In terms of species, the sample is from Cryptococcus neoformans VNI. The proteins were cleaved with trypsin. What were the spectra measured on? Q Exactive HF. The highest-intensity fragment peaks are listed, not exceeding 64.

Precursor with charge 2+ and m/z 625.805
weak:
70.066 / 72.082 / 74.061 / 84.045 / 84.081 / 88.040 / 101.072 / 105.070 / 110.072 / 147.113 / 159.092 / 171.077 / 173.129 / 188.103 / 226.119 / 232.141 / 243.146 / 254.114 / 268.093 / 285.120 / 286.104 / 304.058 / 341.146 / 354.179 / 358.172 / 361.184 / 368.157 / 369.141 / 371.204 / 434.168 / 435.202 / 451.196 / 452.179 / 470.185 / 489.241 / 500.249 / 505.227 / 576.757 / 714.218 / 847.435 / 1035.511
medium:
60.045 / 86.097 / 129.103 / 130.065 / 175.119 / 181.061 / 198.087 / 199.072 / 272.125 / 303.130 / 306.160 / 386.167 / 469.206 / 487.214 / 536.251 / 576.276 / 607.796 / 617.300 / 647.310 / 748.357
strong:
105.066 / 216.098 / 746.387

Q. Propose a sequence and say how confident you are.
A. SQSTTPITEMR
Confidence in the match: confident, 99%

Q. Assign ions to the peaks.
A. 175.119 [y1 +R], 306.160 [y2 +M], 435.202 [y3 +E], 536.251 [y4 +T], 746.387 [y6 +PI], 847.435 [y7 +T], 1035.511 [y9 +ST], 216.098 [b2 +SQ], 303.130 [b3 +S], 505.227 [b5 +TT], 198.087 [b2-H2O], 199.072 [b2-NH3], 285.120 [b3-H2O], 286.104 [b3-NH3], 386.167 [b4-H2O], 487.214 [b5-H2O], 60.045 [a1], 188.103 [a2], 70.066 [immonium P], 74.061 [immonium T], 84.045 [immonium E-H2O], 86.097 [immonium L/I], 101.072 [immonium Q]

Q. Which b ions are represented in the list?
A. b2, b3 and b5.

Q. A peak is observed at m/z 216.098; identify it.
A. The m/z 216.098 peak is b2, meaning the first 2 residues (SQ), charge 1+.

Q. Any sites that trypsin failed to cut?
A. It has none.